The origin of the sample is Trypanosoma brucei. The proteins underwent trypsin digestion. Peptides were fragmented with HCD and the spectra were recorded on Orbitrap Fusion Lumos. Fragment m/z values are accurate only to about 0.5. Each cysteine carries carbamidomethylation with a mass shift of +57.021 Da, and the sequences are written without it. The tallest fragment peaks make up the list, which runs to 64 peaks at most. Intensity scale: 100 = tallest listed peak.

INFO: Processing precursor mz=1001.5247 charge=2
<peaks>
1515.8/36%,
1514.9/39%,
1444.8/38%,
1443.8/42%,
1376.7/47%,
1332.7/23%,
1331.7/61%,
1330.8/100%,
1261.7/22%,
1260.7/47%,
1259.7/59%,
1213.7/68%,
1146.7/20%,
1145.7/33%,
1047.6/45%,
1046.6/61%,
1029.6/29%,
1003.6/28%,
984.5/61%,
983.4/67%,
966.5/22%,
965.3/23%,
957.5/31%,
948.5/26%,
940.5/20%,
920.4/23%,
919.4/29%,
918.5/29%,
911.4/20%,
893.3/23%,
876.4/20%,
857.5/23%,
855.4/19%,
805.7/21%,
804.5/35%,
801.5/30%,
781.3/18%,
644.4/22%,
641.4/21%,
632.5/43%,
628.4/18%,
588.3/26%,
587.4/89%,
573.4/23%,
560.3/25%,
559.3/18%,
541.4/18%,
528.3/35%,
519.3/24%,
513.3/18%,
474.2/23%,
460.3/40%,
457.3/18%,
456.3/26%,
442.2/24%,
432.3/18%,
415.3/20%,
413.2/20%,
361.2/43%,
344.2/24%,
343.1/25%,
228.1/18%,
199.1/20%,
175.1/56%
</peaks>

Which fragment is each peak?
y1+ +R = 175.1, y4+ +SAV = 432.3, y5+ +S = 519.3, y6+ +L = 632.5, y8+ +GD = 804.5, y9+ +N = 918.5, y10+ +Q = 1046.6, y11+ +V = 1145.7, y11++ = 573.4, y12+ +N = 1259.7, y13+ +A = 1330.8, y14+ +L = 1443.8, y15+ +A = 1514.9, b2+ +VV = 199.1, b6+ = 559.3, b9+ +LAN = 857.5, y4-NH3+ = 415.3, y10-NH3+ = 1029.6, b6-H2O+ = 541.4, a7+ = 644.4, y8+ M+1 = 805.7, y10+ M+1 = 1047.6, y11+ M+1 = 1146.7, y12+ M+1 = 1260.7, y13+ M+1 = 1331.7, y14+ M+1 = 1444.8, y15+ M+1 = 1515.8

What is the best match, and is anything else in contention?
VVSAMALANVQNGDLSSAVR - 0.99

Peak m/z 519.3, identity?
At m/z 519.3: y5+, corresponding to the last 5 residues (SSAVR), charge 1+.

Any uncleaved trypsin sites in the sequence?
No missed cleavages.